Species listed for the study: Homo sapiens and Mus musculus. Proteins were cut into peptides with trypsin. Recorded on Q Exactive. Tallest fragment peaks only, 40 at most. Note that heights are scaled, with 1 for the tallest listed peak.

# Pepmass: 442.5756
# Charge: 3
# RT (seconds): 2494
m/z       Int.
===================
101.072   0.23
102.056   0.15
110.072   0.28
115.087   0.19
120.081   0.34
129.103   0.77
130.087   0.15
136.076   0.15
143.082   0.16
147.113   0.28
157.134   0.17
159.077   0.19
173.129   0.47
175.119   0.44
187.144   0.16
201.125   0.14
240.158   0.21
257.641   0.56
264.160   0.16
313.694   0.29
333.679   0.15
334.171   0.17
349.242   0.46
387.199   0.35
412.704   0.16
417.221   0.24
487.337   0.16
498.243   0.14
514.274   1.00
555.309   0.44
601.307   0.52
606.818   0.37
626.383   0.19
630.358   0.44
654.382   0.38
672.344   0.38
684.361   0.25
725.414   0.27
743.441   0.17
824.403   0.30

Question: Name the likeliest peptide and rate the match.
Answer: IGRPMVASPNQR (secure, 99%)

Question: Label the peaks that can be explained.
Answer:
mz,ion
101.07,immonium Q
175.12,y1
257.64,y4^2+
417.22,y3
514.27,y4
555.31,b5
601.31,y5
606.82,y11^2+
626.38,a6
654.38,b6
672.34,y6
725.41,b7

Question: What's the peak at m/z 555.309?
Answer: That peak, m/z 555.309, is b5: the first 5 residues (IGRPM), charge 1+.

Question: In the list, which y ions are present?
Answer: y1, y3, y4, y5, y6 and y11.